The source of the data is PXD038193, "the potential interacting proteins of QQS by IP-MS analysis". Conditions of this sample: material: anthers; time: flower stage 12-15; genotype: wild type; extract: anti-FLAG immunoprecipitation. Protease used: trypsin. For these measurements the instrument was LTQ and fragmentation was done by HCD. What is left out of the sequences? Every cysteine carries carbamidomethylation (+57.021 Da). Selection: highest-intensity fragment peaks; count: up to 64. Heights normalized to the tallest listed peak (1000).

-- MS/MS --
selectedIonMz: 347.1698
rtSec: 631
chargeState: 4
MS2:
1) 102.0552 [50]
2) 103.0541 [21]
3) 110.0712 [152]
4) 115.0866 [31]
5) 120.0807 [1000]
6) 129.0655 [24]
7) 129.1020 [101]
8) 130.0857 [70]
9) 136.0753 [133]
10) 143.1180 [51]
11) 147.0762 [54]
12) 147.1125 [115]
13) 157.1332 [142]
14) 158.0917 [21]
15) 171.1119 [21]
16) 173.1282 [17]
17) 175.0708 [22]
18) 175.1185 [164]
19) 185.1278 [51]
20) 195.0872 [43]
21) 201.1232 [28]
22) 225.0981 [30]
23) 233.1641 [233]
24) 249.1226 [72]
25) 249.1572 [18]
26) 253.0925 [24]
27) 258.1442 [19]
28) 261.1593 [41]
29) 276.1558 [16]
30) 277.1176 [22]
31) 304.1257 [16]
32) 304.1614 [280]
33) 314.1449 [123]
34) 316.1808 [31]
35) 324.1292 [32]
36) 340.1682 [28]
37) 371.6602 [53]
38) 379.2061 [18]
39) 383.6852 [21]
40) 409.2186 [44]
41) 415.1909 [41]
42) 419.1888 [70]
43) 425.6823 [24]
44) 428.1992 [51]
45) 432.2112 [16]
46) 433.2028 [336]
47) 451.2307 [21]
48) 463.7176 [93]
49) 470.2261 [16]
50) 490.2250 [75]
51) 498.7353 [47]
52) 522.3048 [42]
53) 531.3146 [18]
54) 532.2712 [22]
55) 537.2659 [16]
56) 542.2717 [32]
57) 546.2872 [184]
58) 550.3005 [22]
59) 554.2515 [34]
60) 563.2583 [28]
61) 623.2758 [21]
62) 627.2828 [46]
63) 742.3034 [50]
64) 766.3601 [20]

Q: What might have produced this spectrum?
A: IFEGHQHNFEK (confidence 99%)

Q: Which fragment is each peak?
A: y1+ = 147.1125, y2+ = 276.1558, y4+ = 537.2659, y7++ = 470.2261, y8++ = 498.7353, y9++ = 563.2583, b2+ = 261.1593, y1-H2O+ = 129.1020, y1-NH3+ = 130.0857, y2-H2O+ = 258.1442, y8-NH3++ = 490.2250, y9-H2O++ = 554.2515, a2+ = 233.1641, int. EGH = 324.1292, E immonium = 102.0552, H immonium = 110.0712, F immonium = 120.0807